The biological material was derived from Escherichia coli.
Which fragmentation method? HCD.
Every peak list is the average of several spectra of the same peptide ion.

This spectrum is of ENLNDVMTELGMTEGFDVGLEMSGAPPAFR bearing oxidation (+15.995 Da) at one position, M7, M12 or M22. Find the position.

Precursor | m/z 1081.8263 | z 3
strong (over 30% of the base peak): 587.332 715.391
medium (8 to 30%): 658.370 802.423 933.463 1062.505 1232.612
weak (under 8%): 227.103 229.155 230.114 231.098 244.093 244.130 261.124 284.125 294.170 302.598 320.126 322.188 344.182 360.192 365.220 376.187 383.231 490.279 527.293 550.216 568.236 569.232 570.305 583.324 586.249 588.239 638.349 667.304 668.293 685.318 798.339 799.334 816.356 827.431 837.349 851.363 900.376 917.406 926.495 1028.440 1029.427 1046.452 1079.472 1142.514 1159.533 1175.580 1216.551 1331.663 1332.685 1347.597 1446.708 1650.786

A modification at M12 accounts for b7 at 816.356, b9 at 1046.452 and b10 at 1159.533, whereas one at M7 does not. Fits M12, not M22: y9 at 933.463, y10 at 1062.505 and y12 at 1232.612. The site of modification is M12; the peptide is ENLNDVMTELGM(+15.99)TEGFDVGLEMSGAPPAFR.

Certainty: 0.99
Fragment assignments: 231.098 (internal TE), 244.093 (b2), 294.170 (y5^2), 320.126 (internal GFD), 322.188 (y2), 344.182 (internal TEL), 490.279 (y4), 568.236 (b5-H2O), 569.232 (b5-H2O M+1), 570.305 (y5-NH3), 586.249 (b5), 587.332 (y5), 658.370 (y6), 667.304 (b6-H2O), 668.293 (b6-NH3), 685.318 (b6), 715.391 (y7), 799.334 (b7-NH3), 802.423 (y8), 816.356 (b7), 900.376 (b8-NH3), 917.406 (b8), 933.463 (y9), 1028.440 (b9-H2O), 1029.427 (b9-NH3), 1046.452 (b9), 1062.505 (y10), 1142.514 (b10-NH3), 1159.533 (b10), 1175.580 (y11), 1216.551 (b11), 1232.612 (y12), 1446.708 (y14), 1650.786 (y16)